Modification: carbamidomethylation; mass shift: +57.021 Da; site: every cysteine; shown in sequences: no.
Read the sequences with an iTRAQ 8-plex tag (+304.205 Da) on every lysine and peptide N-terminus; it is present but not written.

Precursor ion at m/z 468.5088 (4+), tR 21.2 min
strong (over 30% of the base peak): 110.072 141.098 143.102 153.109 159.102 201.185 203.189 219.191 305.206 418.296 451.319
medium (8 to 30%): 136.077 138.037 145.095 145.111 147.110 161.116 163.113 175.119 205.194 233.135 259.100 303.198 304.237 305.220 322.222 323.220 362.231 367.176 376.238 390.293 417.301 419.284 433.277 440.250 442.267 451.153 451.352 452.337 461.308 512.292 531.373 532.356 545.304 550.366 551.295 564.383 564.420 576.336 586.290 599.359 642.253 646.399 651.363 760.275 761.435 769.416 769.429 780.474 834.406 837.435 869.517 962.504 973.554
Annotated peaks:
451.319  y1
780.474  y4
512.292  y6²⁺
418.296  b1
531.373  b2
646.399  b3
761.435  b4
962.504  b6
Best hit: LLDDSNESELK
Posterior probability: 0.99
PTMs: only the fixed ones | Chemical formula: C66[13C]14H135N19[15N]2O29 | Theoretical neutral mass: 1870.0145 Da | Precursor mass error: -4.5 ppm | Share of listed intensity explained: 21% | Bonds covered: 8 of 10 | Precursor neutral mass: 1870.006 Da | Residues the ladder does not order: S8-L10

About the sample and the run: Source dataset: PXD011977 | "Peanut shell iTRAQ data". Source organism: Arachis hypogaea. Conditions of this sample: run type: fraction series; material: shell; extract: high-pH reversed-phase peptide fraction; itraq channels: mixed treatment conditions. Digestion was done with trypsin. Spectrometer: TripleTOF 5600.